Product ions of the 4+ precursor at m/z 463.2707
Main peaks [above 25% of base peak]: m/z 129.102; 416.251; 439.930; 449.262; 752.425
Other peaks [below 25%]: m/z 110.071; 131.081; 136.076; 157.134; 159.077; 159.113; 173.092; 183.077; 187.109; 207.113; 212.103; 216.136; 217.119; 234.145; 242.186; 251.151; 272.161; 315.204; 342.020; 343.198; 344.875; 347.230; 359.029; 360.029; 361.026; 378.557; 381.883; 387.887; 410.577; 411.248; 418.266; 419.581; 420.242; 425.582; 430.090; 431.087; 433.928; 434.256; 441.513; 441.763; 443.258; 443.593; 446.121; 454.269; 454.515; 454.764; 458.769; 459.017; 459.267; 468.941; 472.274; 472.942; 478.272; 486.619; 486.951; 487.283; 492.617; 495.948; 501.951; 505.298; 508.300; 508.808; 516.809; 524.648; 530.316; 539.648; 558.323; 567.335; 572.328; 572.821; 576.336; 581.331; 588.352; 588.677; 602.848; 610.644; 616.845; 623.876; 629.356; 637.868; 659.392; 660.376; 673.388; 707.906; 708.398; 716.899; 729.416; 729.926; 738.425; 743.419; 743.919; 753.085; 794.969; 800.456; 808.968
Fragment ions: 752.425 [b13^2]; 449.262 [b11^3]; 505.298 [y5]; 425.582 [b10^3]; 501.951 [b13^3]; 581.331 [b9^2]; 234.145 [y2]; 808.968 [b14^2]; 673.388 [b11^2]; 459.017 [p-NH3^4]; 459.267 [p-NH3^4 iso1]; 637.868 [b10^2]; 242.186 [internal LK]; 576.336 [y6]; 539.648 [b14^3]; 516.809 [b8^2]; 418.266 [y4]; 347.230 [y3]; 743.919 [b13-NH3^2]; 478.272 [b12^3]; 458.769 [p-H2O^4]; 716.899 [b12^2]; 136.076 [immonium Y]; 707.906 [b12-H2O^2]; 708.398 [b12-NH3^2]; 487.283 [y5-H2O]; 387.887 [b9^3]; 572.328 [b9-H2O^2]; 131.081 [internal AS-CO]; 159.077 [internal AS]; 588.352 [y11^2]; 743.419 [b13-H2O^2]; 572.821 [b9-NH3^2]; 207.113 [a2]; 217.119 [y2-NH3]; 343.198 [internal LASA]; 558.323 [y6-H2O]; 800.456 [y8-H2O]; 629.356 [b10-NH3^2]; 344.875 [b8^3]; 272.161 [internal LAS]; 508.300 [b8-NH3^2]; 216.136 [y2-H2O]
Interpretation: AYQRRTKKELASALKS
Match confidence: confident
Modifications: none
Formula: C80H140N26O24
Backbone bonds with an ion: 8 of 15
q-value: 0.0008

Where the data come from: The study covers Escherichia coli and Homo sapiens. Recorded for this sample: strain: A549; material: cells. No enzymatic digestion preceded the measurement of these peptides. Mass spectrometer: Orbitrap Exploris 480. Fragmentation method: HCD.